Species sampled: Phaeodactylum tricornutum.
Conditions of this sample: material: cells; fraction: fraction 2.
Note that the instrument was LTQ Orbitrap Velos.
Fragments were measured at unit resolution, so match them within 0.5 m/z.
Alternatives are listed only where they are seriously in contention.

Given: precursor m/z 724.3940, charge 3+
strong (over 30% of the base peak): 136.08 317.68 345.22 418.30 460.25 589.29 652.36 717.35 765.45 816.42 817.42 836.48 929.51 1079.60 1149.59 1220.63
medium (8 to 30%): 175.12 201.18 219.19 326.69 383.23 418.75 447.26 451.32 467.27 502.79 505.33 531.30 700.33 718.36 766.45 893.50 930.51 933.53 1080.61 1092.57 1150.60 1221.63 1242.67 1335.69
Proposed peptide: (+304.21)-RK(+304.21)GAAWQS(+79.97)M(+15.99)K(+304.21)
Match confidence: high
Modified residues: an iTRAQ 8-plex tag on the N-terminus, an iTRAQ 8-plex tag on K2, phosphorylation on S8, oxidation on M9 and an iTRAQ 8-plex tag on K10
Precursor error: -11.4 ppm
Intensity explained: 18%
Bonds covered: 4 of 9
Residues whose order the peaks leave open: R1-A5, S8-M9
Annotation:
| m/z | ion |
|---|---|
| 1079.60 | y5 |
| 765.45 | y3 |
| 531.30 | y5-H2O^2+ |
| 1080.61 | y5 M+1 |
| 1092.57 | b5 |
| 447.26 | y4^2+ or b2^2+ |
| 893.50 | y4 |
| 766.45 | y3 M+1 |
| 933.53 | b3-NH3 |
| 383.23 | y3^2+ |
| 451.32 | y1 |